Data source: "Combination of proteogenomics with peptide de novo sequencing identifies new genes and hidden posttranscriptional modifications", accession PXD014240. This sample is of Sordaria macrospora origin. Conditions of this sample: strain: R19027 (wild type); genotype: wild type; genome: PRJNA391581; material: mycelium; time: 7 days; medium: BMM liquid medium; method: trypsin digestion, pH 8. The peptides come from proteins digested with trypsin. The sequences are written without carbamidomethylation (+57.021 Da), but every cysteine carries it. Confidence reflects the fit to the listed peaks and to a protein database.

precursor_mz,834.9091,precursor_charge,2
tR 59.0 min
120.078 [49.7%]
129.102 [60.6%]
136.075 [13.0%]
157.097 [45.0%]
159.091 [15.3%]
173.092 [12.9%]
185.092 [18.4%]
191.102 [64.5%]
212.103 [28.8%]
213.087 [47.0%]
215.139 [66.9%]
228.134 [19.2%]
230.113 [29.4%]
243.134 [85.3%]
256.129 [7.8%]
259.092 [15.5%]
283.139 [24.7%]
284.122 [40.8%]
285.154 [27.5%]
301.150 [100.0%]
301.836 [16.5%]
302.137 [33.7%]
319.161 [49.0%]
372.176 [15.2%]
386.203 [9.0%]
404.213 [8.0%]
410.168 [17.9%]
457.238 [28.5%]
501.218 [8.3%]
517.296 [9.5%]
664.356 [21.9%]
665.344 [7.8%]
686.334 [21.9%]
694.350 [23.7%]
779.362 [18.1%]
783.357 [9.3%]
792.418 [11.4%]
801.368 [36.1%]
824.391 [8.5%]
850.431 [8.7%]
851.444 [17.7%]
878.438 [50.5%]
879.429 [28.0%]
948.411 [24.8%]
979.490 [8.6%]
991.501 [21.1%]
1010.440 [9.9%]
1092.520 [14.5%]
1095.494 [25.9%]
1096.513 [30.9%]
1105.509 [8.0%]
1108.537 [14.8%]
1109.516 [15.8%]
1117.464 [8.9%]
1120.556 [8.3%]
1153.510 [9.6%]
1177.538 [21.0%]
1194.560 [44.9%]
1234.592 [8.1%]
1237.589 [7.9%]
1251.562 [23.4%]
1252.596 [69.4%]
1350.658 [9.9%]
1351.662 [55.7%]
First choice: LEEEGKDFFVGVQTA (confidence 99%)
Mods: none
Formula: C75H113N17O26
Monoisotopic mass: 1667.8043 Da
Precursor error: -0.4 ppm
Share of listed intensity explained: 56%
Source protein: Eukaryotic translation initiation factor 5A (SMACR_01714, A0A8S9A1U8)
Cleavage: one end was not made by the enzyme
Peaks accounted for: 301.150 is y3-18, 243.134 is b2, 215.139 is a2, 191.102 is y2, 129.102 is internal-VG-28, 120.078 is Imm-F, 319.161 is y3, 157.097 is internal-VG, 1194.560 is b10, 801.368 is b7, 302.137 is y3-17, 230.113 is internal-QT, 212.103 is internal-QT-18, 457.238 is y5-18, 285.154 is internal-GVQ, 1095.494 is b9, 686.334 is b6, 1177.538 is b10-17, 228.134 is internal-VQ, 410.168 is internal-DFF, 259.092 is internal-EE, 372.176 is b3, 173.092 is y2-18, 1350.658 is b12, 783.357 is b7-18, 386.203 is internal-GVQT, 501.218 is b4